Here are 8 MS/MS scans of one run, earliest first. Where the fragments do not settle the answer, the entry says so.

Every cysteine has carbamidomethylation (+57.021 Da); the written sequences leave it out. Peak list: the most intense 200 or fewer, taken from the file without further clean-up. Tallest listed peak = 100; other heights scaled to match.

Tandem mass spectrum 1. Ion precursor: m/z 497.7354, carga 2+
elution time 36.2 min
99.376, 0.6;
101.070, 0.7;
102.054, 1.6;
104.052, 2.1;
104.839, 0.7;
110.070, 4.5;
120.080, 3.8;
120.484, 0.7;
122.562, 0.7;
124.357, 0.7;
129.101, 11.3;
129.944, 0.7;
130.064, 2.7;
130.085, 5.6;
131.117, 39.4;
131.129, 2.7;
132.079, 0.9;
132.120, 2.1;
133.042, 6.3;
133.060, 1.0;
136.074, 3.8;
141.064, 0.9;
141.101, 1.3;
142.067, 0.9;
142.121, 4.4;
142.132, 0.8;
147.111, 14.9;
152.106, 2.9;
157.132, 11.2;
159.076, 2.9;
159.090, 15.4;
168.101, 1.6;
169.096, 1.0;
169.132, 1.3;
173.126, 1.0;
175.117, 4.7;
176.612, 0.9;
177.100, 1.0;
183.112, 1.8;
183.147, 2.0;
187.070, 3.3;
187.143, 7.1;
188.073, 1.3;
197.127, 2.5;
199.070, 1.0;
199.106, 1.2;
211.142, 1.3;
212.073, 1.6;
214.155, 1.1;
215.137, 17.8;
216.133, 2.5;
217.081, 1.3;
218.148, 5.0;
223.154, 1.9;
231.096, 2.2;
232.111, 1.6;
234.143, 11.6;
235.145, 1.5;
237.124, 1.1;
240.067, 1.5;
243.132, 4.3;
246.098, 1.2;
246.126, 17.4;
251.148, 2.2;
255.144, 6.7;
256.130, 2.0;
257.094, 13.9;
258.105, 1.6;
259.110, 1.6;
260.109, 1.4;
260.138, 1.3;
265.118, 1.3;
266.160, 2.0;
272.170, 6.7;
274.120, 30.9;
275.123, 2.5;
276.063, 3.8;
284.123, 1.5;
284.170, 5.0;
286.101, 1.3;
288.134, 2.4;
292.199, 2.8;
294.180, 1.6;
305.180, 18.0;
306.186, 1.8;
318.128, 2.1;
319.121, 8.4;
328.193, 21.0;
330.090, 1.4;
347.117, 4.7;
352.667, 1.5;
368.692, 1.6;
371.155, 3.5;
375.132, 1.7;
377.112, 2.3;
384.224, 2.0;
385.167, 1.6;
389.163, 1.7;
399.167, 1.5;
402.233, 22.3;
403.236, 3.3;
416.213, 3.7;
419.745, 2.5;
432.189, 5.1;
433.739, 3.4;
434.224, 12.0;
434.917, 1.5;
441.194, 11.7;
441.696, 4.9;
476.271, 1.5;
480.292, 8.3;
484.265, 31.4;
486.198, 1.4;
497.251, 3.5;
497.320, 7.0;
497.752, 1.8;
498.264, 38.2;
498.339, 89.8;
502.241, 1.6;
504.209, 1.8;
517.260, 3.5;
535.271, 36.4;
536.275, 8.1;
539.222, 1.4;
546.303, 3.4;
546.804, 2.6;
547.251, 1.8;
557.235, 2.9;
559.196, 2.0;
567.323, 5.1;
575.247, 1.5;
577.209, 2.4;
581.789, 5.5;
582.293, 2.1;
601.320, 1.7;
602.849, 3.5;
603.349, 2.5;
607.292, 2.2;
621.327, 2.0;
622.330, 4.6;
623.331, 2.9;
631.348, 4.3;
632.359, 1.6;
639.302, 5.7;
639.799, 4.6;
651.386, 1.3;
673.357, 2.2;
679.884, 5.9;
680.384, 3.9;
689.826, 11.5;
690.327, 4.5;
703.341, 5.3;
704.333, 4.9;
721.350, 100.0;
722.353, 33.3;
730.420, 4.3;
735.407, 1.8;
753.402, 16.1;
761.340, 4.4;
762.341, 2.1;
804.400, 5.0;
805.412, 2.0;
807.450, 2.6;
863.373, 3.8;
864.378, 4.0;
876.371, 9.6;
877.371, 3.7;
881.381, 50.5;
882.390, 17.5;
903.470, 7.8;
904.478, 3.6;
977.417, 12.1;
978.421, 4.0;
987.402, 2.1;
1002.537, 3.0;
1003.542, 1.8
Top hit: LCWTESAK
Assignment confidence: very strong
Precursor neutral mass: 993.456 Da
Order not shown by the fragments: none
Fragment matches:
- 147.11: y1
- 218.15: y2
- 305.18: y3
- 434.22: y4
- 535.27: y5
- 721.35: y6
- 881.38: y7
- 441.19: y7^2
- 274.12: b2
- 129.10: y1-H2O
- 130.09: y1-NH3
- 416.21: y4-H2O
- 517.26: y5-H2O
- 703.34: y6-H2O
- 352.67: y6-NH3^2
- 863.37: y7-H2O
- 432.19: y7-H2O^2
- 246.13: a2
- 141.06: int SA-H2O
- 159.08: int SA
- 199.07: int ES-H2O
- 217.08: int ES
- 231.10: int TE
- 260.14: int WT-CO
- 288.13: int WT
- 318.13: int TES
- 319.12: int CW-CO
- 347.12: int CW
- 389.16: int TESA
- 504.21: int WTES
- 577.21: int CWTE
- 102.05: immonium E
- 133.04: immonium C(cam)
- 159.09: immonium W
- 275.12: b2 M+1
- 306.19: y3 M+1
- 441.70: y7^2 M+1
- 536.28: y5 M+1
- 722.35: y6 M+1
- 864.38: y7-H2O M+1
- 882.39: y7 M+1
Likely also present: LTDCVVMRDPASK (3+, m/z 497.91): b2 215.14, y2 234.14, y4 402.23, y6 673.36, y7 804.40, y8 903.47, y9 1002.54

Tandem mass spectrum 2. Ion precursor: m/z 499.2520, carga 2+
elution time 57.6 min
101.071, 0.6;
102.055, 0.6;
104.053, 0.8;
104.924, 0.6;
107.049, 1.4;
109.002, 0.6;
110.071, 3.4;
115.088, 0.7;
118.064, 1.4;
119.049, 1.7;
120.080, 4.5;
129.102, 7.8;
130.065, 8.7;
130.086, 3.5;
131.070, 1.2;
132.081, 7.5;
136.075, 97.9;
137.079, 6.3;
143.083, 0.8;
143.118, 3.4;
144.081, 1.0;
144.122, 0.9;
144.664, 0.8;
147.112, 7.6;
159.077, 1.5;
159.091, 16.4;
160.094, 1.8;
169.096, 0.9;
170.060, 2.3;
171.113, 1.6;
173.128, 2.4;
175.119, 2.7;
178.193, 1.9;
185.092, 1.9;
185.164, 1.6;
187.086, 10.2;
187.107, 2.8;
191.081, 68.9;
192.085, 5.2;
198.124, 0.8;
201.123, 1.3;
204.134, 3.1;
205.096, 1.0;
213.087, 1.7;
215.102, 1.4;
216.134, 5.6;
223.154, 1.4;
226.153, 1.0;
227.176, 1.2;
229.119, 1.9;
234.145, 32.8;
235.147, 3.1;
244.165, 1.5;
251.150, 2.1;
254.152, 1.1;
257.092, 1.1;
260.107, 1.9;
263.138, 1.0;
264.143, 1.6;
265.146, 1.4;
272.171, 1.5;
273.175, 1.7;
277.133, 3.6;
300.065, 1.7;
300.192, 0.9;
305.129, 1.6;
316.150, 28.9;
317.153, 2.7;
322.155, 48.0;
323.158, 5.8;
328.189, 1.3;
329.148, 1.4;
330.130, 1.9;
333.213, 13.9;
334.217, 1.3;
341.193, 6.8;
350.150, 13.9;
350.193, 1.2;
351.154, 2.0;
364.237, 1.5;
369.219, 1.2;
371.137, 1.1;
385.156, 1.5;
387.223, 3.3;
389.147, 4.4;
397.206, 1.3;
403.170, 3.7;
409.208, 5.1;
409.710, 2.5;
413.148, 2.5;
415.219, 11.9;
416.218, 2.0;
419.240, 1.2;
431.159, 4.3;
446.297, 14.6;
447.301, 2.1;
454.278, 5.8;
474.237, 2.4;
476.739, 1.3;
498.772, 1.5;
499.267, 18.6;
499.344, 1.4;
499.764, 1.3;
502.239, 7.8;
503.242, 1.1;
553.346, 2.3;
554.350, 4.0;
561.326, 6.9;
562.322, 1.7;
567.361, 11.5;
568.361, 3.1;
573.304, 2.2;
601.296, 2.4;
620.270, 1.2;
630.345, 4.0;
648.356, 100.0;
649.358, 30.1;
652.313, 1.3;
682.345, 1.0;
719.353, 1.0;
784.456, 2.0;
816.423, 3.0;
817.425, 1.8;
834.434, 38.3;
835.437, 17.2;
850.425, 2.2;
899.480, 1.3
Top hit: YWSDLVSK
Assignment confidence: very strong
Precursor neutral mass: 996.489 Da
Order not shown by the fragments: none
Fragment matches:
- 147.11: y1
- 234.15: y2
- 333.21: y3
- 446.30: y4
- 561.33: y5
- 648.36: y6
- 834.43: y7
- 350.15: b2
- 129.10: y1-H2O
- 130.09: y1-NH3
- 216.13: y2-H2O
- 630.35: y6-H2O
- 816.42: y7-H2O
- 409.21: y7-NH3^2
- 322.16: a2
- 169.10: int VS-H2O
- 187.11: int VS
- 201.12: int DL-CO
- 229.12: int DL
- 300.19: int LVS
- 316.15: int SDL
- 328.19: int DLV
- 371.14: int WSD-H2O
- 389.15: int WSD
- 415.22: int SDLV
- 136.08: immonium Y
- 159.09: immonium W
- 137.08: immonium Y M+1
- 160.09: immonium W M+1
- 235.15: y2 M+1
- 317.15: int SDL M+1
- 323.16: a2 M+1
- 334.22: y3 M+1
- 351.15: b2 M+1
- 409.71: y7-NH3^2 M+1
- 447.30: y4 M+1
- 649.36: y6 M+1
- 817.43: y7-H2O M+1
- 835.44: y7 M+1

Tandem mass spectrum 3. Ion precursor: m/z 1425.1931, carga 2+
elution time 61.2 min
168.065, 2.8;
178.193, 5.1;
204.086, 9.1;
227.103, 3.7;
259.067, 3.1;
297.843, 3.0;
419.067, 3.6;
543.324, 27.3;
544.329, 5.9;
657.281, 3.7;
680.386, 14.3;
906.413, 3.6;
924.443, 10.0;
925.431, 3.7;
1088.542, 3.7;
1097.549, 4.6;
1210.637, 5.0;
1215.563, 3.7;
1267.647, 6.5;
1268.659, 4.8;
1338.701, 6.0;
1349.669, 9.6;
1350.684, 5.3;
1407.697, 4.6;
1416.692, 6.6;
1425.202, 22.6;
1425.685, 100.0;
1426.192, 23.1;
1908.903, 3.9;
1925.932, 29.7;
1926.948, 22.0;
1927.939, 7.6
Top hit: AQGPESSPAVPSASSGTAGPGNYVHPLTGR
Assignment confidence: weak
Precursor neutral mass: 2848.372 Da
Fragment matches:
- 543.32: y5
- 680.39: y6
- 1210.64: y11
- 1267.65: y12
- 1338.70: y13
- 1925.93: y20
- 657.28: b7
- 924.44: b10
- 1908.90: y20-NH3
- 1088.54: y23-NH3^2
- 1416.69: prec-NH3^2
- 1425.20: prec^2
- 227.10: int PE
- 544.33: y5 M+1
- 1268.66: y12 M+1
- 1926.95: y20 M+1
- 1927.94: y20 M+2

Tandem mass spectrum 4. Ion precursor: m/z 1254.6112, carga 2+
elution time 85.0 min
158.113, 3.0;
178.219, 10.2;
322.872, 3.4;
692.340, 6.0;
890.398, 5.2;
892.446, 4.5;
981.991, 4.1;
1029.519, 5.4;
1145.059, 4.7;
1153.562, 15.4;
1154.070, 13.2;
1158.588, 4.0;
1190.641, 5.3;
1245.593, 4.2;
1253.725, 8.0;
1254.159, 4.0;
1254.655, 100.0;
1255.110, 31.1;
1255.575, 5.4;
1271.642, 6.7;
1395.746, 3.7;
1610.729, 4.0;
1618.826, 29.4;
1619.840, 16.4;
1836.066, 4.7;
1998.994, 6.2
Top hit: TTPMDSTGVPHILEHTVLCGSQK
Assignment confidence: strong
Precursor neutral mass: 2507.208 Da
Order not shown by the fragments: P3-D5, S6-V9, P10-I12, L13-E14, T16-V17, L18-K23
Fragment matches:
- 692.34: y6
- 892.45: y8
- 1029.52: y9
- 1271.64: y11
- 1618.83: y14
- 981.99: y18^2
- 1153.56: y21^2
- 890.40: b9
- 1145.06: y21-NH3^2
- 1245.59: prec-H2O^2
- 1154.07: y21^2 M+1
- 1619.84: y14 M+1

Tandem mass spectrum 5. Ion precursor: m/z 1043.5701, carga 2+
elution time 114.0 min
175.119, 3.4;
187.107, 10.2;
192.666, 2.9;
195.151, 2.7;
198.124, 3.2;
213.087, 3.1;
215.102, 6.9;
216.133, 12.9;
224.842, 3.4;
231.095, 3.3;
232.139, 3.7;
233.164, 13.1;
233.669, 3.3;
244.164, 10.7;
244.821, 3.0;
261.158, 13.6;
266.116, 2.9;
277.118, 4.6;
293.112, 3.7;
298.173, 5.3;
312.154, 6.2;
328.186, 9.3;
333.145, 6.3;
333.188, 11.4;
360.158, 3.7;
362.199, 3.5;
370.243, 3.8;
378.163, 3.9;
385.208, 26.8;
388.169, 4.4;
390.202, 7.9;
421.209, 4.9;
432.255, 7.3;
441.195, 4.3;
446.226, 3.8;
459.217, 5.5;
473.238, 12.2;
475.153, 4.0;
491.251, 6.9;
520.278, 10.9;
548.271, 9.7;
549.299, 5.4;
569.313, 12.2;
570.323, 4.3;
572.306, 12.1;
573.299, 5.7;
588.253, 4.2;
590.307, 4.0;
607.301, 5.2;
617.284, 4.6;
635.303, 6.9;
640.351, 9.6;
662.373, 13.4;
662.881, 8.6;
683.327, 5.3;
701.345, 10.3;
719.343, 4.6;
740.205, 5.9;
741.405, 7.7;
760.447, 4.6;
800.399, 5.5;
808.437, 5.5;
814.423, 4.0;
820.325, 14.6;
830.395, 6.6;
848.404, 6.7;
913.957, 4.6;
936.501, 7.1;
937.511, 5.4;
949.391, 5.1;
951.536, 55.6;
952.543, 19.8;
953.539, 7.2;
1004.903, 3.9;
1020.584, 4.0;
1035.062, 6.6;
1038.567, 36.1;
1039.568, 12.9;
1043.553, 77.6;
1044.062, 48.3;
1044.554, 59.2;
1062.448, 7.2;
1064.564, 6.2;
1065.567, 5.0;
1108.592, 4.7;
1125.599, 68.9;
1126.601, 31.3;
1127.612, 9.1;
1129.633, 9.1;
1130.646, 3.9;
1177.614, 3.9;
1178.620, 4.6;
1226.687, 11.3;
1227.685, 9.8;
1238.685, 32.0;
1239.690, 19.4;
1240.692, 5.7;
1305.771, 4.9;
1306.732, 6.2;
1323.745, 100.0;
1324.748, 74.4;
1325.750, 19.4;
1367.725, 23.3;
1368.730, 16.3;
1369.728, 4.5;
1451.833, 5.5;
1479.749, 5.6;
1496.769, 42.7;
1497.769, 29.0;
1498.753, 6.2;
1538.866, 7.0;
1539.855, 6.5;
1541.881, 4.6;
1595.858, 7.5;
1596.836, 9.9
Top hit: DVLGYSKPPGALQLMQQLK
Assignment confidence: very strong
Precursor neutral mass: 2085.126 Da
Order not shown by the fragments: D1-V2, G10-K19
Fragment matches:
- 1129.63: y10
- 1226.69: y11
- 1323.75: y12
- 662.37: y12^2
- 1451.83: y13
- 1538.87: y14
- 215.10: b2
- 328.19: b3
- 385.21: b4
- 548.27: b5
- 635.30: b6
- 370.24: y3-H2O
- 617.28: b6-H2O
- 187.11: a2
- 520.28: a5
- 1035.06: prec-NH3^2
- 421.21: int LGYS
- 662.88: y12^2 M+1
- 1130.65: y10 M+1
- 1227.69: y11 M+1
- 1324.75: y12 M+1
- 1325.75: y12 M+2
Likely also present: LFETVEELSSPLTAHVTGR (2+, m/z 1043.54): y1 175.12, y2 232.14, b2 261.16, y3 333.19, b3 390.20, y4 432.26, b4 491.25, y5 569.31, y6 640.35, b7 848.40, y9 951.54, y10 1038.57, y11 1125.60, y12 1238.69, y13 1367.73, y14 1496.77

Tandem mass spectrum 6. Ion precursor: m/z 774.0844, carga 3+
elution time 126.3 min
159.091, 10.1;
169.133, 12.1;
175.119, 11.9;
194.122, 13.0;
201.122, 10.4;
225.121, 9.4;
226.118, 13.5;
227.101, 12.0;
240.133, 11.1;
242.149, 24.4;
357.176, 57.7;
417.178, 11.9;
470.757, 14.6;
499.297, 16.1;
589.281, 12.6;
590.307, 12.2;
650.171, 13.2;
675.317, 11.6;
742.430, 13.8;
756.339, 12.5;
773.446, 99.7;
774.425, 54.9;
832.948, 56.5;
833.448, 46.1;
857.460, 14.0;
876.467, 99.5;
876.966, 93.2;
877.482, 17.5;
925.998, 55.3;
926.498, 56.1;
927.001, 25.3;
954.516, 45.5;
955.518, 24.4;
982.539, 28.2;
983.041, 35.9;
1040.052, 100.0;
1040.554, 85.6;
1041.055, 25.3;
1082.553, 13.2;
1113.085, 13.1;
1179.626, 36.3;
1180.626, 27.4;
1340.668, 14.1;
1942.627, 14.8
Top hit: LQDLVSPVYSYLWTRPAVGR
Assignment confidence: strong
Precursor neutral mass: 2319.231 Da
Order not shown by the fragments: L1-Q2, P7-R15, P16-G19
Fragment matches:
- 175.12: y1
- 499.30: y5
- 832.95: y14^2
- 876.47: y15^2
- 926.00: y16^2
- 982.54: y17^2
- 1040.05: y18^2
- 242.15: b2
- 357.18: b3
- 225.12: b2-NH3
- 159.09: immonium W
- 833.45: y14^2 M+1
- 876.97: y15^2 M+1
- 926.50: y16^2 M+1
- 927.00: y16^2 M+2
- 983.04: y17^2 M+1
- 1040.55: y18^2 M+1
- 1041.06: y18^2 M+2

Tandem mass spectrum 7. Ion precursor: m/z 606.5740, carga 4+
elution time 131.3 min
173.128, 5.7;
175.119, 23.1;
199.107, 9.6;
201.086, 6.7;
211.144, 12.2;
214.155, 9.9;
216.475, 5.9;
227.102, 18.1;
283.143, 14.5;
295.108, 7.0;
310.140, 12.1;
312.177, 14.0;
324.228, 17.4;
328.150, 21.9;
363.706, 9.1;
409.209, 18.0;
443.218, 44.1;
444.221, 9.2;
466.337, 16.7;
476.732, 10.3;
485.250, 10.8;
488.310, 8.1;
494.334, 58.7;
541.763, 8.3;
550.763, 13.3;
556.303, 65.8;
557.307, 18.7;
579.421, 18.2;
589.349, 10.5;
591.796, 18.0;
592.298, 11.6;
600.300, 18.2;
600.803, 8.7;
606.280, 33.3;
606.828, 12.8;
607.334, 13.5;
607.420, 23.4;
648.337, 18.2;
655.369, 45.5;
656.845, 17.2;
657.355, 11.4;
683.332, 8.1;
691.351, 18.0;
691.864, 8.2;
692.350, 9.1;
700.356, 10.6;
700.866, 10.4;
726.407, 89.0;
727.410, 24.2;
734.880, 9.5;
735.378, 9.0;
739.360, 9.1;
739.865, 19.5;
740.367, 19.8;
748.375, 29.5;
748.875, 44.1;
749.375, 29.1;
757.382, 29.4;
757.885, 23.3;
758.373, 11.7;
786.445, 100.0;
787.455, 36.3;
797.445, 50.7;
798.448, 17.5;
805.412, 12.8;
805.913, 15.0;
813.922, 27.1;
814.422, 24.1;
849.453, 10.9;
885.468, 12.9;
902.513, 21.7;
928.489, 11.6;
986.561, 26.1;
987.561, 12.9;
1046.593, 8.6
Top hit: QINHPELHMVLSNLAAVLMHR
Assignment confidence: very strong
Precursor neutral mass: 2422.267 Da
Order not shown by the fragments: Q1-H8
Fragment matches:
- 175.12: y1
- 312.18: y2
- 443.22: y3
- 556.30: y4
- 655.37: y5
- 726.41: y6
- 363.71: y6^2
- 797.45: y7
- 485.25: b8^2
- 550.76: b9^2
- 600.30: b10^2
- 656.85: b11^2
- 700.36: b12^2
- 757.38: b13^2
- 813.92: b14^2
- 849.45: b15^2
- 476.73: b8-NH3^2
- 541.76: b9-H2O^2
- 591.80: b10-NH3^2
- 648.34: b11-NH3^2
- 691.35: b12-H2O^2
- 748.38: b13-H2O^2
- 748.88: b13-NH3^2
- 805.41: b14-NH3^2
- 214.16: a2
- 199.11: int PE-CO
- 227.10: int PE
- 444.22: y3 M+1
- 557.31: y4 M+1
- 592.30: b10-NH3^2 M+1
- 600.80: b10^2 M+1
- 727.41: y6 M+1
- 749.38: b13-NH3^2 M+1
- 757.89: b13^2 M+1
- 798.45: y7 M+1
- 805.91: b14-NH3^2 M+1
- 814.42: b14^2 M+1

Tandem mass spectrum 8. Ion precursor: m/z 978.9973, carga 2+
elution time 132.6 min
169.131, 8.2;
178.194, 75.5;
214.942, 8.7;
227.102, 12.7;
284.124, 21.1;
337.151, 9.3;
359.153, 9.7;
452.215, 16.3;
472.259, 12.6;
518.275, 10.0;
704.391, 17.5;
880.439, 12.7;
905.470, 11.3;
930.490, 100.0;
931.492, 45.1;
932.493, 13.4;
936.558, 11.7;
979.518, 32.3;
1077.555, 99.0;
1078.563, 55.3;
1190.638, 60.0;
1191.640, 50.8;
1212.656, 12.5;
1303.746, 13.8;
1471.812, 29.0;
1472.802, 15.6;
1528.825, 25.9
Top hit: SDPEGPALLFPESELSIR
Assignment confidence: strong
Precursor neutral mass: 1955.980 Da
Order not shown by the fragments: S1-E4, P6-L8, P11-E12, S13-R18
Fragment matches:
- 704.39: y6
- 930.49: y8
- 1077.56: y9
- 1190.64: y10
- 1471.81: y13
- 1528.83: y14
- 880.44: b9
- 227.10: int PE
- 284.12: int PEG
- 452.22: int PEGPA
- 931.49: y8 M+1
- 932.49: y8 M+2
- 1078.56: y9 M+1
- 1191.64: y10 M+1

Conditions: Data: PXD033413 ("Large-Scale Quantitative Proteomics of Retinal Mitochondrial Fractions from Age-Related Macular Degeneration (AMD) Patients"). The sample analysed here came from Homo sapiens. Recorded for this sample: material: retinal pigment epithelium, organelle-enriched fraction; clinical group: early AMD (Minnesota Grading System stage 2). Enzyme: trypsin. The instrument used was Orbitrap Fusion Lumos.